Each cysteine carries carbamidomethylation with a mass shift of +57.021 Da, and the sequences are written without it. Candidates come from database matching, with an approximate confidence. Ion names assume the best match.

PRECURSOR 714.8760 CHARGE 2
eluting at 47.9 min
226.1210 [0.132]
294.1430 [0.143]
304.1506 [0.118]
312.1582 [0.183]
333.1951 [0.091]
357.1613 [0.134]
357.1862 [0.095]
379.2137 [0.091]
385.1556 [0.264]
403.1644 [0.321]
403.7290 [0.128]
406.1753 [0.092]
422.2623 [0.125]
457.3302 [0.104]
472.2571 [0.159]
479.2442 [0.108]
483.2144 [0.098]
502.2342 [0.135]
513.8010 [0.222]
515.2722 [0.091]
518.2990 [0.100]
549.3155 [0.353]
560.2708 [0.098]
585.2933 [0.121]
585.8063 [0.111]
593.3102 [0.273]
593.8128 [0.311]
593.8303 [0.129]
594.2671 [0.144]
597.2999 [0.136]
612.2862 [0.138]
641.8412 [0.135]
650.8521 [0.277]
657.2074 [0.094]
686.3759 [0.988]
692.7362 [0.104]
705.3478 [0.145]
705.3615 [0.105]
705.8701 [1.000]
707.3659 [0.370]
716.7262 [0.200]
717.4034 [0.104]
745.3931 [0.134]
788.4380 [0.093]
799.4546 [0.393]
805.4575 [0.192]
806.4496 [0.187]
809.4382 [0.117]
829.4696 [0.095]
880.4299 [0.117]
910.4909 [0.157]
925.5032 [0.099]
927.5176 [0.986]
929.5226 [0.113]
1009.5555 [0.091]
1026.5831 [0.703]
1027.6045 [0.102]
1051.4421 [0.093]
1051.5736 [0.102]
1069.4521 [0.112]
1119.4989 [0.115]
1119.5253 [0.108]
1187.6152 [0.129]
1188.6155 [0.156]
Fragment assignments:
ion	m/z
y4	549.32
y5	686.38
y6	799.45
y7	927.52
y8	1026.58
y8^2	513.80
y9^2	593.81
b3	403.16
b4	502.23
b7	880.43
y7-17	910.49
y8-17	1009.56
y9-17^2	585.29
y10-17^2	641.84
b3-18	385.16
b5-18	612.29
precursor-18^2	705.87
Top candidate: ELCVQIHQVFR 99%
PTMs: only the fixed ones; Chemical formula: C63H101N19O17S; Monoisotopic mass: 1427.7344 Da; Bonds covered: 6 of 10; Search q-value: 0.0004; Measured neutral mass: 1427.737 Da; Stretches of unproven order: E1-L2, Q8-R11

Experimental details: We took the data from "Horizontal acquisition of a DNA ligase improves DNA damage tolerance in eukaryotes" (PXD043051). Species sampled: Adineta vaga. Sample details: material: whole animal soluble protein extract. Peptides were produced with trypsin as the protease. Spectra were acquired on timsTOF Pro.